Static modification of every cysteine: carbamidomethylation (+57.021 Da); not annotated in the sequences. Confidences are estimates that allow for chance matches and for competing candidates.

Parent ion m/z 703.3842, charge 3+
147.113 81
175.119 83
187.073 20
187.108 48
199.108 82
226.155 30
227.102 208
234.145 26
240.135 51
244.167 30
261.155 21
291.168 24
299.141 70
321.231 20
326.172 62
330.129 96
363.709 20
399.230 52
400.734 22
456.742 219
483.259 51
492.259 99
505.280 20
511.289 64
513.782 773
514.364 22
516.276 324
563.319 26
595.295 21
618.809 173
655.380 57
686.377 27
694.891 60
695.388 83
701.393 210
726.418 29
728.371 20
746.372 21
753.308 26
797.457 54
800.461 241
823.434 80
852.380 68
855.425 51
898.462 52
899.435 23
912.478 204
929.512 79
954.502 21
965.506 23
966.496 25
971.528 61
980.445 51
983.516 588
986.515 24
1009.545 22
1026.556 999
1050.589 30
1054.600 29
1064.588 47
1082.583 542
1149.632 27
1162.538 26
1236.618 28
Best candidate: KPLTSQAADAVPEVGKPQGSK
How sure: very strong
Formula: C91H154N26O31; Theoretical neutral mass: 2107.1273 Da; Precursor error: +1.6 ppm; Bonds covered: 14 of 20; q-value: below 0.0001; Protein match: Eukaryotic translation initiation factor 3 subunit G (100114043, A0A7M7G851); Measured neutral mass: 2107.131 Da; Order not shown by the fragments: K1-P2, L3-Q6, G15-K16, P17-Q18
Annotation:
- y1, 147.113
- PE-CO internal, 199.108
- b2, 226.155
- PE internal, 227.102
- y2, 234.145
- y3, 291.168
- b3-H2O, 321.231
- VPE internal, 326.172
- b7 2+, 363.709
- b8 2+, 399.230
- y8 2+, 400.734
- b9 2+, 456.742
- b10-H2O 2+, 483.259
- b10 2+, 492.259
- PEVGK internal, 511.289
- y10 2+, 513.782
- y5, 516.276
- y11 2+, 563.319
- b6, 655.380
- y7, 701.393
- b7, 726.418
- b8, 797.457
- y8, 800.461
- b9, 912.478
- y9, 929.512
- b10-H2O, 965.506
- b10-NH3, 966.496
- b10, 983.516
- y10, 1026.556
- b11, 1082.583

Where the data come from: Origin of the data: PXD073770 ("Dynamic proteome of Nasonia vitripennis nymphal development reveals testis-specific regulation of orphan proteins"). Species of origin: Nasonia vitripennis. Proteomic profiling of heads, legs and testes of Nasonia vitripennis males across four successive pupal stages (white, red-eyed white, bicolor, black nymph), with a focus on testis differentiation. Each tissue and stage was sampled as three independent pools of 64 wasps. Proteins were proteolysed with trypsin. Tandem mass spectra were obtained on Q Exactive HF.